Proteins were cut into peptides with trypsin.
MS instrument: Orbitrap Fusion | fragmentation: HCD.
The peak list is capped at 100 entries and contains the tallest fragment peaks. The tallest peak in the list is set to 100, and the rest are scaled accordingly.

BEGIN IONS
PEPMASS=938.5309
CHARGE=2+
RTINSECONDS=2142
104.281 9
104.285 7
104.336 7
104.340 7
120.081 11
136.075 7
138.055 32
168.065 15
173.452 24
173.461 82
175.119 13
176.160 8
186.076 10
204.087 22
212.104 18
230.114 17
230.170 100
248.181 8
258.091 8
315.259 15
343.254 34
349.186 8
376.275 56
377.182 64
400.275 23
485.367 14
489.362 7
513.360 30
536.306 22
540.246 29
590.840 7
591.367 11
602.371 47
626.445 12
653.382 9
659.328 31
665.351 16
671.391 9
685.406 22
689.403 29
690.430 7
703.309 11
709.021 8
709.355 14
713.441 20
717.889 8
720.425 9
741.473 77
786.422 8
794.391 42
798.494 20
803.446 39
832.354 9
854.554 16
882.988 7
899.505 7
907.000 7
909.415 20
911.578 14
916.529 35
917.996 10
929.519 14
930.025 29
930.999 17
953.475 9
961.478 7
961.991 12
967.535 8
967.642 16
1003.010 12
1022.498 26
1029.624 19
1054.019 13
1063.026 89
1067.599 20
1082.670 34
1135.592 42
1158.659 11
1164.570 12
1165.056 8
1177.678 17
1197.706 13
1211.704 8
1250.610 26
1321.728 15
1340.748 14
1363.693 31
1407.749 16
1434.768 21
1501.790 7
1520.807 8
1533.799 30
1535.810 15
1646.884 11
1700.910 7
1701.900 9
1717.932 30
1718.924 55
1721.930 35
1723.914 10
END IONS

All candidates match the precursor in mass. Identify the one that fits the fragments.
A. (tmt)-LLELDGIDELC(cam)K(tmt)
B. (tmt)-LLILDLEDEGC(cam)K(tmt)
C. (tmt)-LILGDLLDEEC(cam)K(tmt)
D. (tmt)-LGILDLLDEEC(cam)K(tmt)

(D)
Match counts for b and y ions: 5 for A, 5 for B, 17 for C and 20 for D.

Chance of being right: 0.99
Peak identities: 230.170 is cleaved tag | 315.259 is a1 | 343.254 is b1 | 376.275 is y1 | 400.275 is b2 | 485.367 is a3 | 513.360 is b3 | 536.306 is y2 | 626.445 is b4 | 665.351 is y3 | 741.473 is b5 | 794.391 is y4 | 854.554 is b6 | 909.415 is y5 | 929.519 is p-H2O 2+ | 930.025 is p-NH3 2+ | 967.642 is b7 | 1022.498 is y6 | 1082.670 is b8 | 1135.592 is y7 | 1211.704 is b9 | 1250.610 is y8 | 1340.748 is b10 | 1363.693 is y9 | 1533.799 is y11